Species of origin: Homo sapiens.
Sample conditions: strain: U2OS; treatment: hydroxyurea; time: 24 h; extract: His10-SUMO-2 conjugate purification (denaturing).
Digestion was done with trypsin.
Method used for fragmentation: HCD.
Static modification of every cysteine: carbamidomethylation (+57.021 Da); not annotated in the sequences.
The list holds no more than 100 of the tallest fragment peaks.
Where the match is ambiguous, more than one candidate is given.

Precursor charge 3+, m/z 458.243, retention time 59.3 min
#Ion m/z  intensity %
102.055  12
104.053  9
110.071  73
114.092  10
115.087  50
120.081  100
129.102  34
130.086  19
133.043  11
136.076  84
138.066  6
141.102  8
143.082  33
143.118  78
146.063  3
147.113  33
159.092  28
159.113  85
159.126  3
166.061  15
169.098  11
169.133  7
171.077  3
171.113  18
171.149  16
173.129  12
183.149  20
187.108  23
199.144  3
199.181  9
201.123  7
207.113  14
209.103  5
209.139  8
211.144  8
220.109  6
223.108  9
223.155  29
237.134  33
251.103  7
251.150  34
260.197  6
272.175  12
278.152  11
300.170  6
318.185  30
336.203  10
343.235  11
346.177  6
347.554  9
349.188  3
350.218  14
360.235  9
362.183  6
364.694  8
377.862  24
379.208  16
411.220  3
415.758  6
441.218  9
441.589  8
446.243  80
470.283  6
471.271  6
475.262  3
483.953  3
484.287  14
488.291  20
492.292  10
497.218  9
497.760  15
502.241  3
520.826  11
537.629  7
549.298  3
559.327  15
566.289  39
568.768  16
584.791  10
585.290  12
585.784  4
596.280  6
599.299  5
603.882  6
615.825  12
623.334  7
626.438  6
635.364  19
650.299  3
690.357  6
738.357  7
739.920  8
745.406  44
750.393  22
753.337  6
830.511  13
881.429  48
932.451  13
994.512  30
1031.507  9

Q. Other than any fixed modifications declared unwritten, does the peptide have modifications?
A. Yes. The peptide carries the following: carbamylation on the N-terminus.

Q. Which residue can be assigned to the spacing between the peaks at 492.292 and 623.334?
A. The gap equals 131.042 and corresponds to methionine (M), which has a residue mass of 131.040.

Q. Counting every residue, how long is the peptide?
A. It has 11 residues.

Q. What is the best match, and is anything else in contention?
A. [+43.0058]-VVHIMDFQRGK
How sure: 99%
Alternatives: none

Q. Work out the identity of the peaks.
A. {"imm. M": 104.053, "imm. H": 110.071, "a1": 115.087, "imm. F": 120.081, "y1-H2O": 129.102, "y1-NH3": 130.086, "b1": 143.082, "y1": 147.113, "y2-NH3": 187.108, "y5^2+": 318.185, "int(VHI)": 350.218, "y3": 360.235, "y9^3+": 377.862, "b3": 379.208, "y7^2+": 441.218, "y4-H2O": 470.283, "y4-NH3": 471.271, "y4": 488.291, "b4": 492.292, "int(HIMD)": 497.218, "y8^2+": 497.760, "y9^2+": 566.289, "y10^2+": 615.825, "b5": 623.334, "y5": 635.364, "b6": 738.357, "y6": 750.393, "y7": 881.429, "y8": 994.512}